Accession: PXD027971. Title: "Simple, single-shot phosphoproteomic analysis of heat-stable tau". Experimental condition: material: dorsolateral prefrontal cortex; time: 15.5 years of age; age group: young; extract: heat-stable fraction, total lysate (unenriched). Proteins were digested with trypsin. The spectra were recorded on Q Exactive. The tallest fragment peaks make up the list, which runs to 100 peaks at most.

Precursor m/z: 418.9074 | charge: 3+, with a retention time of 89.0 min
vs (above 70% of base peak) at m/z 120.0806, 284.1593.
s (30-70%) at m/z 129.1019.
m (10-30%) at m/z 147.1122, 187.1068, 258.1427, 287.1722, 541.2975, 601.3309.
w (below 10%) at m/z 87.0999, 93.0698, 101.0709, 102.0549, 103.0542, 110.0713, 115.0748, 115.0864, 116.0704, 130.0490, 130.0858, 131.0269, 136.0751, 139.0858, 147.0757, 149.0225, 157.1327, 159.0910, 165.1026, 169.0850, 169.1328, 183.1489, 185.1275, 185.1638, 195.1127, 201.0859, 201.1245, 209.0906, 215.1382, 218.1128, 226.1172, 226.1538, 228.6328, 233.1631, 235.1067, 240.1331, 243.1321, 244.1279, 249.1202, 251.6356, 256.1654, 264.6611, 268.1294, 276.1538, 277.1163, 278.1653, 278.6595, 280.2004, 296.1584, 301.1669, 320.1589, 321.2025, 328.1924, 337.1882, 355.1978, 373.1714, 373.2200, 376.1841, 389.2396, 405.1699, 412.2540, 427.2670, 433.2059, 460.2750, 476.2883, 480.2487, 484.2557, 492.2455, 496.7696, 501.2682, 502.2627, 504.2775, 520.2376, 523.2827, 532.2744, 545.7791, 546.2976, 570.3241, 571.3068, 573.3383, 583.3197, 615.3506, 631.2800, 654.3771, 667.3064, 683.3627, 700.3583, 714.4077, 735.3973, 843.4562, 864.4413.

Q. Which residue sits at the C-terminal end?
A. Alanine, symbol A.

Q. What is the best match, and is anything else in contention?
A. PKFEVIEKPPA
Estimated confidence: 99%
Runners-up: n/a

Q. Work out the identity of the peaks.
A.
mz,ion
120.0806,imm(F)
284.1593,y3
187.1068,y2
541.2975,y5
258.1427,internal EK
601.3309,b5
226.1538,b2
240.1331,internal EK-H2O
412.2540,y4
102.0549,imm(E)
573.3383,a5
570.3241,y10-H2O^2
502.2627,b4
277.1163,internal FE
376.1841,internal FEV
504.2775,internal KFEV
654.3771,y6
195.1127,internal PP
714.4077,b6
243.1321,internal IE
373.2200,b3
523.2827,y5-H2O
251.6356,b4^2
249.1202,internal FE-CO
355.1978,internal EKP
215.1382,internal IE-CO
583.3197,b5-H2O
843.4562,b7
301.1669,b5^2
484.2557,b4-H2O